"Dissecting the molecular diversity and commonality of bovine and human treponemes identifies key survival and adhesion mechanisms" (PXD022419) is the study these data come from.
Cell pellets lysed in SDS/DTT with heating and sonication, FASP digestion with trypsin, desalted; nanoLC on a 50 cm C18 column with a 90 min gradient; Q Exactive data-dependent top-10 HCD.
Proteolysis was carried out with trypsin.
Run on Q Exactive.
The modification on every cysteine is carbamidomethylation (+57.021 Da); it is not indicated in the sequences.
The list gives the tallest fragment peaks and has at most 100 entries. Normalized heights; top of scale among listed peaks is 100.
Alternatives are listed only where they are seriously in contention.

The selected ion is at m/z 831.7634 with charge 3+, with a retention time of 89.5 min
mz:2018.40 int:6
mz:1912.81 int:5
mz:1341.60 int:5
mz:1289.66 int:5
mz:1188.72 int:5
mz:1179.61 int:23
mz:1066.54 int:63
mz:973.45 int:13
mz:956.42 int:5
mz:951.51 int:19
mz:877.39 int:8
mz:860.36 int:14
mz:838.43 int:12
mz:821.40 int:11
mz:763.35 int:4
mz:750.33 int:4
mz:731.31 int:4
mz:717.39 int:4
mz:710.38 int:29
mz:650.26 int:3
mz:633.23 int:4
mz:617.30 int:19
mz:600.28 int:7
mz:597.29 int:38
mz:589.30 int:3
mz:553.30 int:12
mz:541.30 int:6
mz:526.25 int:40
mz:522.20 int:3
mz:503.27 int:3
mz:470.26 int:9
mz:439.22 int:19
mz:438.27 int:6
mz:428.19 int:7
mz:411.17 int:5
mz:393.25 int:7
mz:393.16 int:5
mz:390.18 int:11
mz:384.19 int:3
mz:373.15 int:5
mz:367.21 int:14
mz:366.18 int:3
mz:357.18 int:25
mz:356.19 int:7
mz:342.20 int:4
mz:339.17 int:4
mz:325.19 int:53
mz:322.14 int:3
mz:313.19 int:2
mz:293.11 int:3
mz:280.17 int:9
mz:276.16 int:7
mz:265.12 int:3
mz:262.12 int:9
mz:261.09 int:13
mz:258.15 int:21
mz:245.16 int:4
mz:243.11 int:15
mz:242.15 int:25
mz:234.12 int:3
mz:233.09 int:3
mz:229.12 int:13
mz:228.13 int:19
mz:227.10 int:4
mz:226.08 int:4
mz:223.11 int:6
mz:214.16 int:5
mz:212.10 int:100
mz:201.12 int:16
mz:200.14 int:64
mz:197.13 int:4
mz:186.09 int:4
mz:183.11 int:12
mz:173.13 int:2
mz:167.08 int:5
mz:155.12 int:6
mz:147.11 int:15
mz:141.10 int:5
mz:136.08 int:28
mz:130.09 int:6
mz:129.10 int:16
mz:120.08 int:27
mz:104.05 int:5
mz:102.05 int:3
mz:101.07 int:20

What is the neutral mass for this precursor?
2492.268 Da [(m/z − 1.00728) × 3].

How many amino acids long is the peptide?
A total of 21 residues.

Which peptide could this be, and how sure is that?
{"NIQNFMELPNLIDIQLASYEK": "99%"}

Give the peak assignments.
101.07: immonium Q
102.05: immonium E
104.05: immonium M
120.08: immonium F
129.10: y1-H2O
130.09: y1-NH3
136.08: immonium Y
147.11: y1
200.14: a2
201.12: internal-ID-CO
212.10: internal-PN
214.16: internal-IQ-CO
228.13: b2
229.12: internal-ID
233.09: internal-ME-CO
234.12: internal-NF-CO
242.15: internal-IQ
243.11: internal-QN
258.15: y2-H2O
261.09: internal-ME
262.12: internal-NF
265.12: internal-YE-CO
276.16: y2
293.11: internal-YE
313.19: internal-QLA
322.14: internal-ASY
325.19: internal-LPN
339.17: b3-NH3
342.20: internal-LID
356.19: b3
357.18: internal-DIQ
390.18: internal-QNF
393.16: internal-NFM
438.27: internal-LPNL
439.22: y3
522.20: internal-NFME
526.25: y4
553.30: internal-PNLID
597.29: y5
600.28: b5-NH3
617.30: b5
710.38: y6
731.31: b6-NH3
821.40: y7-NH3
838.43: y7
860.36: b7-NH3
877.39: b7
951.51: y8
973.45: b8-NH3
1066.54: y9

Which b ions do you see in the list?
b2, b3, b5 and b7.